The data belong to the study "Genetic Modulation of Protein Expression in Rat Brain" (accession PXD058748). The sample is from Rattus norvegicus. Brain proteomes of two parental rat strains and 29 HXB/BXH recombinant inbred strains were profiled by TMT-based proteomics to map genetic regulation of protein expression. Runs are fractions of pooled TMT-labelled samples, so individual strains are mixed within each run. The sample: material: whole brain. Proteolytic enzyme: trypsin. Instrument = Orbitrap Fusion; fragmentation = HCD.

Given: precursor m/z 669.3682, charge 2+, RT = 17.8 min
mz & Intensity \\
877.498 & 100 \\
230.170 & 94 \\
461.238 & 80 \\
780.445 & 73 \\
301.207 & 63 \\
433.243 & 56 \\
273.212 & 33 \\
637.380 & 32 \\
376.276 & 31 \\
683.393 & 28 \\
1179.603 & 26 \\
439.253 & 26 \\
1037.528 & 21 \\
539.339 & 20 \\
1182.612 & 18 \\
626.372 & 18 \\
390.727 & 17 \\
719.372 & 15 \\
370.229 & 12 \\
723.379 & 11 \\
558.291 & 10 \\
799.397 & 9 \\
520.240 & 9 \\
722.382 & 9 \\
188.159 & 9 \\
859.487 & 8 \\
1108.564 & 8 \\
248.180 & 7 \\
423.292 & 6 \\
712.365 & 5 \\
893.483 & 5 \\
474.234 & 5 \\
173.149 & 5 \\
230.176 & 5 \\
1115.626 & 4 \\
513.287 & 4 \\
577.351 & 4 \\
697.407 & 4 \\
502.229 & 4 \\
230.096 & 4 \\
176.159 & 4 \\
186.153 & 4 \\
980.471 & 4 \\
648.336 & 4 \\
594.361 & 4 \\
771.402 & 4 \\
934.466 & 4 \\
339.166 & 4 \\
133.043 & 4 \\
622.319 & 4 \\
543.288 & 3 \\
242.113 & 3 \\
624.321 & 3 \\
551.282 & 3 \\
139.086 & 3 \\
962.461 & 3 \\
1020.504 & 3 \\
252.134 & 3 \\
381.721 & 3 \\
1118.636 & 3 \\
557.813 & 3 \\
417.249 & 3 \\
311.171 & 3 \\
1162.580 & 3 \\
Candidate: [+229.1629]-AC[+57.0215]PPGSYK[+229.1629]
Reliability: 99%
Other possibilities: -
PTMs: a TMT 6/10/11-plex tag on the N-terminus, carbamidomethylation on C2 and a TMT 6/10/11-plex tag on K8 | Elemental formula: C54[13C]8H98N12[15N]2O16S | Cleavages seen: 7 of 7 | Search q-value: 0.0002 | Source protein: Ephrin type-B receptor 3 (Ephb3, A6JS76) | Taxon: Rattus norvegicus | Observed mass: 1336.722 Da | Order not fixed by the main ion series: none
Annotated peaks: 877.498 y6+; 230.170 cleaved tag; 461.238 b2+; 780.445 y5+; 301.207 b1+; 433.243 a2+; 273.212 a1+; 376.276 y1+; 683.393 y4+; 439.253 y6++; 1037.528 y7+; 539.339 y2+; 626.372 y3+; 390.727 y5++; 558.291 b3+; 799.397 b6+; 859.487 y6-H2O+; 712.365 b5+; 502.229 internal PPGSY; 771.402 a6+; 934.466 a7+; 339.166 internal PPGS; 133.043 immonium C(cam); 242.113 internal PGS; 962.461 b7+; 1020.504 y7-NH3+; 252.134 internal PPG; 381.721 y5-H2O++